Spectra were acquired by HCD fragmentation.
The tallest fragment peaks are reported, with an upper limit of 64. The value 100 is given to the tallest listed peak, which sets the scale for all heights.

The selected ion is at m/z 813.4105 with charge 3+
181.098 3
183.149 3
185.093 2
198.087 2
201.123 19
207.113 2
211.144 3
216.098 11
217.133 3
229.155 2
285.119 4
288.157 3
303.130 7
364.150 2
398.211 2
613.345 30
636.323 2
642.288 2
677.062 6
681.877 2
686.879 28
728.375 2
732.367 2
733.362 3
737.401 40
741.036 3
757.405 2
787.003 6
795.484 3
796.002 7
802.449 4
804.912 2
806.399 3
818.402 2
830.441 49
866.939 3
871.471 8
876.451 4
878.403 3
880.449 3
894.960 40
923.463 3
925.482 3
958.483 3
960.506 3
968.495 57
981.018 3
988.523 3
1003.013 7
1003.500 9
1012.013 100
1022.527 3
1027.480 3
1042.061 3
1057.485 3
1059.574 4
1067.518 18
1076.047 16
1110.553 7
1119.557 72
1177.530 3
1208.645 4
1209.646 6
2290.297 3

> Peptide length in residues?
21 residues long.

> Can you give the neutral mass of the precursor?
Subtract 1.00728 from the m/z and multiply the result by 3: 2437.210 Da.

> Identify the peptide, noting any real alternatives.
SLSQSFEWTFPTRPSGLGVWR
Chance of being right: 90%
Close rivals: none close

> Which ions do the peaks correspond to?
871.47 is y8, 613.35 is y11^2 +PTR, 686.88 is y12^2 +F, 737.40 is y13^2 +T, 830.44 is y14^2 +W, 894.96 is y15^2 +E, 968.50 is y16^2 +F, 1012.01 is y17^2 +S, 1076.05 is y18^2 +Q, 1119.56 is y19^2 +S, 201.12 is b2 +SL, 288.16 is b3 +S, 757.41 is y7-NH3, 1208.65 is y11-NH3, 1003.01 is y17-H2O^2, 1003.50 is y17-NH3^2, 1067.52 is y18-NH3^2, 1110.55 is y19-H2O^2, 185.09 is int(PS), 198.09 is int(SQ-H2O), 216.10 is int(SQ), 285.12 is int(SQS-H2O), 303.13 is int(SQS), 364.15 is int(SFE)

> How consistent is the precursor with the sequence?
Referenced to the computed m/z of 813.4132, the error is -3.4 ppm.

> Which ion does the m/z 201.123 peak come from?
The ion b2 accounts for m/z 201.123: the first 2 residues (SL), charge 1+.

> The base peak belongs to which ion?
m/z 1012.013 represents y17^2, namely the last 17 residues (SFEWTFPTRPSGLGVWR), charge 2+.

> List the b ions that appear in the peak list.
b2 and b3.